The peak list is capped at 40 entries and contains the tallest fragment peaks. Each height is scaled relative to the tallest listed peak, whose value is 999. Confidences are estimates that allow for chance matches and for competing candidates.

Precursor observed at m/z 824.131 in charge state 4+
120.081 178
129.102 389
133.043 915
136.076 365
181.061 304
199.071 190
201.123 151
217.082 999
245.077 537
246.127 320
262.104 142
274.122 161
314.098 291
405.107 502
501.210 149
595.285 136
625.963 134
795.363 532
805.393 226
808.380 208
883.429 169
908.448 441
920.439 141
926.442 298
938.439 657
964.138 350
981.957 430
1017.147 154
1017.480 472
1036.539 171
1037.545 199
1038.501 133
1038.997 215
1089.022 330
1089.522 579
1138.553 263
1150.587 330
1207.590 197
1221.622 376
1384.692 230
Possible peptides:
1. DEC[+57.0215]IEYAHVTLSPYC[+57.0215]AYANKIAERESFG (almost certain, 99%)
Mods: carbamidomethylation on C3 and carbamidomethylation on C15
Molecular formula: C144H213N37O48S2
Calculated monoisotopic mass: 3292.4805 Da
Explained intensity: 79%
Cleavages seen: 15 of 27
Marked peaks:
- 595.285: y_5
- 795.363: y_7
- 908.448: y_8
- 1036.539: y_9
- 1150.587: y_10
- 1221.622: y_11
- 1384.692: y_12
- 808.380: y_14++
- 938.439: y_16++
- 625.963: y_16+++
- 981.957: y_17++
- 1038.501: y_18++
- 1089.022: y_19++
- 1138.553: y_20++
- 1017.147: y_26+++
- 245.077: b_2
- 405.107: b_3
- 217.082: a_2
- 201.123: int. VT
- 246.127: int. C[+57.0215]I-CO
- 274.122: int. C[+57.0215]I
- 501.210: int. EYAH
- 120.081: Imm-F
- 133.043: Imm-C(cam)
- 136.076: Imm-Y
- 1017.480: y_26+++ 13C
- 1037.545: y_9 13C
- 1038.997: y_18++ 13C
- 1089.522: y_19++ 13C

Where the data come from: The digestion used Asp-N. The instrument was Orbitrap Exploris 480, and the fragmentation method was HCD.